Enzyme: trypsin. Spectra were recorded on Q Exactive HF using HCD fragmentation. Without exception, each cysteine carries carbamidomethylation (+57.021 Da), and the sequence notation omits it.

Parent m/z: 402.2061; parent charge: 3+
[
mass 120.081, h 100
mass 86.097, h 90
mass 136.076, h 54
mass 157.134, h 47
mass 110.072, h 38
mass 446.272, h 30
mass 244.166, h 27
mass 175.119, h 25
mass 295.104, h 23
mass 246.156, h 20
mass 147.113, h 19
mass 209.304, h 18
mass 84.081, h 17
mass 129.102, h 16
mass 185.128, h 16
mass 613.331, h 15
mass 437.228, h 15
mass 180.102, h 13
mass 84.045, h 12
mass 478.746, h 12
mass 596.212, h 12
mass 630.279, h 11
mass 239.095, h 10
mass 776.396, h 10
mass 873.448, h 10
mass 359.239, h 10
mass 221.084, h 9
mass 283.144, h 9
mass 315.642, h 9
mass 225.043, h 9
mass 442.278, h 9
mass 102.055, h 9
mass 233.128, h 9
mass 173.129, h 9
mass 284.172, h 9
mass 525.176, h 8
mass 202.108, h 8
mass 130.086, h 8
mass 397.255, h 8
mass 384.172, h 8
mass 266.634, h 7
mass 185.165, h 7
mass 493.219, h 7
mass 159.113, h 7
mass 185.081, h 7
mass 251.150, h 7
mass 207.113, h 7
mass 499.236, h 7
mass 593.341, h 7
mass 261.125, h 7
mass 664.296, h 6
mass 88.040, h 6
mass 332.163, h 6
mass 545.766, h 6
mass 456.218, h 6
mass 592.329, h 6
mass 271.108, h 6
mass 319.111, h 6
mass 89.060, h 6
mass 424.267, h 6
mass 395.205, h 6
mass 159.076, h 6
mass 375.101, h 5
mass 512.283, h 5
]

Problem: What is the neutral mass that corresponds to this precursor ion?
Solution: Mass (neutral) 1203.596 Da, computed as (m/z − 1.00728) × 3.

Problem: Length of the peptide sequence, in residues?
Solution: Residues: 10.

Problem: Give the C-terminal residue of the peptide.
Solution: Lysine, written K.

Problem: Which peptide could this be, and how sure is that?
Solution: ALM(ox)PYTDLHK
Confidence: confident

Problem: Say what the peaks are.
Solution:
| m/z | ion |
|---|---|
| 147.113 | y1 |
| 284.172 | y2 |
| 397.255 | y3 |
| 512.283 | y4 |
| 613.331 | y5 |
| 776.396 | y6 |
| 873.448 | y7 |
| 437.228 | y7++ |
| 185.128 | b2 |
| 332.163 | b3 |
| 129.102 | y1-H2O |
| 130.086 | y1-NH3 |
| 157.134 | a2 |
| 84.081 | imm(K-NH3) |
| 86.097 | imm(L/I) |
| 88.040 | imm(D) |
| 110.072 | imm(H) |
| 136.076 | imm(Y) |

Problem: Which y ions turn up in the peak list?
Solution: y1, y2, y3, y4, y5, y6 and y7.

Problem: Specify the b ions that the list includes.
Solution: b2 and b3.